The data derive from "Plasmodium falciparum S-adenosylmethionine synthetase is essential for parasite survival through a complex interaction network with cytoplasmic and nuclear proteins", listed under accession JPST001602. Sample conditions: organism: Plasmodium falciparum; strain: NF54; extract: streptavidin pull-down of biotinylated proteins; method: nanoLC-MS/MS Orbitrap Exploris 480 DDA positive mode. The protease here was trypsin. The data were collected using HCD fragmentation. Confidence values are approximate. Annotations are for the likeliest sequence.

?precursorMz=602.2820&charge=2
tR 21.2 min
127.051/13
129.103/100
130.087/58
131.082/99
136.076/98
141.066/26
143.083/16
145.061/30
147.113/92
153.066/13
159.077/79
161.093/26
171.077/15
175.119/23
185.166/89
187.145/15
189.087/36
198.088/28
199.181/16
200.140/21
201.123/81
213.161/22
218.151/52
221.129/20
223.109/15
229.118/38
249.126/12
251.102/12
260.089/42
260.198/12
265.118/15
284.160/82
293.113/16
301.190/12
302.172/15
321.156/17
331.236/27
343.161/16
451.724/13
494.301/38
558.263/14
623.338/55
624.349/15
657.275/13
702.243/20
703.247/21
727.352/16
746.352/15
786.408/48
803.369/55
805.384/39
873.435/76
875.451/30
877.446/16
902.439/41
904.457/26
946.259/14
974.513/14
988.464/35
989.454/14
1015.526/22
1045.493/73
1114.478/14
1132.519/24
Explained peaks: y1 +K 147.11 | y2 +A 218.15 | y3 +L 331.24 | y4 +Y 494.30 | y5 +E 623.34 | y6 +Y 786.41 | y7 +S 873.44 | y8 +D 988.46 | y9 +G 1045.49 | y10 +S 1132.52 | b2 +AS 159.08 | y1-H2O 129.10 | y1-NH3 130.09 | y2-H2O 200.14 | y2-NH3 201.12 | b2-H2O 141.07 | b3-H2O 198.09 | a2 131.08 | internal-SG-H2O 127.05 | internal-SG 145.06 | internal-SY-CO 223.11 | internal-SY 251.10 | internal-SGD 260.09 | internal-YE-CO 265.12 | internal-YE 293.11 | immonium Y 136.08
What it could be:
  ASGDSYEYLAK 99%
Mods: none; Chemical formula: C53H78N12O20; Bonds covered: 10 of 10; Precursor neutral mass: 1202.549 Da; Cleavage: one end was not made by the enzyme; Order taken from the database: none